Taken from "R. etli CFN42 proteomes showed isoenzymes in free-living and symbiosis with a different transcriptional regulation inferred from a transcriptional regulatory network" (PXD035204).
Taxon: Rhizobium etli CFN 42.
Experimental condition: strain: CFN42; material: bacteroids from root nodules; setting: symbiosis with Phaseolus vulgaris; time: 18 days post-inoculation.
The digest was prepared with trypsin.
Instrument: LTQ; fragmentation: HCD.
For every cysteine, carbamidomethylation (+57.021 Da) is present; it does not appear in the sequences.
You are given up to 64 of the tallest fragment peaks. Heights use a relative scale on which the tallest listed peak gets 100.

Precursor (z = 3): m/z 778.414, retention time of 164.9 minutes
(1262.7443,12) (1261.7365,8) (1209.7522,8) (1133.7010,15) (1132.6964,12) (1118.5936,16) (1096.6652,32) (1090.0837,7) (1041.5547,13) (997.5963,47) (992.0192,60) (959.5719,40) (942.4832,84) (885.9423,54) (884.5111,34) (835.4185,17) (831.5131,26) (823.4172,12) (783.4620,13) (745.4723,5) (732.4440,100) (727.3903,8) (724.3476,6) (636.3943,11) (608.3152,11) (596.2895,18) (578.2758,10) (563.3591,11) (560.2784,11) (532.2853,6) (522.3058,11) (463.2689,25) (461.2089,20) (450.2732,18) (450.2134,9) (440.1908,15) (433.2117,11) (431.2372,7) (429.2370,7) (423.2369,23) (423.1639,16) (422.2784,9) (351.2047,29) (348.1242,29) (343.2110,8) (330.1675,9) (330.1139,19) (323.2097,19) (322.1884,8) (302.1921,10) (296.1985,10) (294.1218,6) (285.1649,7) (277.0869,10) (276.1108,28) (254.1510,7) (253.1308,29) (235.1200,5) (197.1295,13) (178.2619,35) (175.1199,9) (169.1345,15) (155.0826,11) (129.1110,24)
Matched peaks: 175.12 [y1]; 343.21 [y3]; 608.32 [y10 2+]; 835.42 [y14 2+]; 885.94 [y15 2+]; 942.48 [y16 2+]; 992.02 [y17 2+]; 1041.55 [y18 2+]; 1090.08 [y19 2+]; 155.08 [b2]; 351.20 [b4]; 450.27 [b5]; 563.36 [b6]; 323.21 [a4]; 422.28 [a5]; 254.15 [int(GPV)]; 296.20 [int(PVV)]
Peptide candidates: {"PGPVVLTLPEDMLRDEVEAPR": "90%"}
Modifications: none
Chemical formula: C102H169N27O33S
Calculated monoisotopic mass: 2332.2097 Da
Matched intensity: 31%
Cleavages seen: 9 of 20
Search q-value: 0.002
Source protein: Acetolactate synthase II, large subunit protein (ilvG, Q2K690)
Location: 152-172
Observed mass: 2332.220 Da
Residues the ladder does not order: P1-G2, L8-D11, M12-E18, A19-P20